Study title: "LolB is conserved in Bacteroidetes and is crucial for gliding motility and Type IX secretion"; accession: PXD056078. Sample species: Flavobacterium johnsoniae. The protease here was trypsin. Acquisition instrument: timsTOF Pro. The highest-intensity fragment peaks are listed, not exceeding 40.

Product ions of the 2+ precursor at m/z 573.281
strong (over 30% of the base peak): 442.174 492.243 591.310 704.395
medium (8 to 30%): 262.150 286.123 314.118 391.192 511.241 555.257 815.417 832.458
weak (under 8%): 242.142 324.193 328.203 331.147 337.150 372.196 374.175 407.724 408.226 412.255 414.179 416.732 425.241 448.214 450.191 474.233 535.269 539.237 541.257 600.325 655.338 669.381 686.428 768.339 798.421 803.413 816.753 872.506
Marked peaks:
- y2 +SR, 262.15
- y3 +E, 391.19
- y4 +T, 492.24
- y5 +V, 591.31
- y6 +L, 704.40
- y7 +Q, 832.46
- y7^2, 416.73
- b3 +C(+39.99)GI, 314.12
- b4 +Q, 442.17
- b5 +L, 555.26
- y4-18, 474.23
- y7-17, 815.42
- y7-18^2, 407.72
- a3, 286.12
- a4, 414.18
- internal-GIQL, 412.26
Sequence: C(+39.99)GIQLVTESR [0.70]
Neutral mass: 1144.547 Da